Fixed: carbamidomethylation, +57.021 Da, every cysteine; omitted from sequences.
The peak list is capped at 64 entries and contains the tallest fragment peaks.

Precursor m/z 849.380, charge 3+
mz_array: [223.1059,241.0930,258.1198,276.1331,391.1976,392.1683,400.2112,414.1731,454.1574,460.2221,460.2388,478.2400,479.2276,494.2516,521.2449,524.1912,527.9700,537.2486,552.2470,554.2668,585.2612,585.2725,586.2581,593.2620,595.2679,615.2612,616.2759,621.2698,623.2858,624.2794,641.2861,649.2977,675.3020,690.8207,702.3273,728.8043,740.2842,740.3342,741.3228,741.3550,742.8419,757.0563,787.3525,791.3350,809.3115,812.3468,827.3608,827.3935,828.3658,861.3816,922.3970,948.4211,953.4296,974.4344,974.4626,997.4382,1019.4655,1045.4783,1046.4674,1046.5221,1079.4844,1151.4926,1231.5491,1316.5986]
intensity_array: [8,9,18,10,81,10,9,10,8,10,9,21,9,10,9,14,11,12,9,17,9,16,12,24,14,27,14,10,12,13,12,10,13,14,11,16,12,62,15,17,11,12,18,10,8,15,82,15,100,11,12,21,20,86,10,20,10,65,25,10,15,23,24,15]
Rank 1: NLYYSPDSVEFWAFSFDEMAK
Match probability: 99%
Elemental formula: C120H160N24O36S; Cleavages seen: 10 of 20; Protein match: Gastric triacylglycerol lipase (LIPF, P07098); Taxon: Homo sapiens
Fragment ions: 974.4344 = y8 | 827.3608 = y7 | 391.1976 = b3 | 1045.4783 = y9 | 740.3342 = y6 | 593.2620 = y5 | 1231.5491 = y10 | 1151.4926 = b10-17 | 478.2400 = y4 | 953.4296 = y16^2 | 554.2668 = b4 | 616.2759 = y10^2 | 675.3020 = internal-PDSVEF | 623.2858 = b5-18 | 641.2861 = b5 | 922.3970 = b8-18 | 460.2221 = y4-18

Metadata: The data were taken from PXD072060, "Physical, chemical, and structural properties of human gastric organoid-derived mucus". The study's record names Homo sapiens and Sus scrofa domesticus. For digestion, trypsin was used. The data come from Bruker Daltonics timsTOF series.